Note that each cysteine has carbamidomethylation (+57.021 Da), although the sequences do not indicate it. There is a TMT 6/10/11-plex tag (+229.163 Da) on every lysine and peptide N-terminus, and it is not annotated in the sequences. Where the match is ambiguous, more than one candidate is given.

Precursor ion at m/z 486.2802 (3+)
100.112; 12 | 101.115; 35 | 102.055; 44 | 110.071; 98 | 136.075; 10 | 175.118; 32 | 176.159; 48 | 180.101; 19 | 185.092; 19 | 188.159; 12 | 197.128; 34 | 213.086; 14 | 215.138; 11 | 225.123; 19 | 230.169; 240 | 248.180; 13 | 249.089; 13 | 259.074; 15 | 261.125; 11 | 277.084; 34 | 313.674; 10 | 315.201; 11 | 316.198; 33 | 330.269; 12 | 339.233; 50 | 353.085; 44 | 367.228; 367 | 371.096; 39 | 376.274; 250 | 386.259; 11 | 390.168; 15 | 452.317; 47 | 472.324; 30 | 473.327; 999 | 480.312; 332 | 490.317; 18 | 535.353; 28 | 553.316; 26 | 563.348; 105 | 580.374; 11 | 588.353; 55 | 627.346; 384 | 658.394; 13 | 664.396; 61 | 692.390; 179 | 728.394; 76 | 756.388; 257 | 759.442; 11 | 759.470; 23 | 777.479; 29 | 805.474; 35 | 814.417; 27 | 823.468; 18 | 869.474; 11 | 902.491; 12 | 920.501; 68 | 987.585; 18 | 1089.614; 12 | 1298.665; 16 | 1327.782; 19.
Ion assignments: 376.27 -> y1 +K; 473.33 -> y2 +P; 588.35 -> y3 +D; 367.23 -> b1 +H; 480.31 -> b2 +L; 627.35 -> b3 +M(ox); 756.39 -> b4 +E; 869.47 -> b5 +L; 563.35 -> b3-64; 692.39 -> b4-64; 805.47 -> b5-64; 920.50 -> b6-64; 339.23 -> a1; 452.32 -> a2; 728.39 -> a4; 185.09 -> int. DP-28; 213.09 -> int. DP; 249.09 -> int. M(ox)E-28; 259.07 -> int. M(ox)E-18; 261.13 -> int. LM(ox); 277.08 -> int. M(ox)E; 390.17 -> int. LM(ox)E; 102.06 -> E immonium; 110.07 -> H immonium; 230.17 -> cleaved tag
Call: HLM(ox)ELDPK
Match probability: 99%
Modified residues: oxidation on M3 | Calculated monoisotopic mass: 1455.8161 Da | Share of listed intensity explained: 83% | Bond coverage: 7 of 7 | Precursor neutral mass: 1455.819 Da

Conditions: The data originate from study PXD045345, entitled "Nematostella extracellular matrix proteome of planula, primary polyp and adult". Sample: Nematostella vectensis. Recorded for this sample: material: decellularized mesoglea (extracellular matrix). Enzyme used for proteolysis: trypsin. MS instrument: Q Exactive.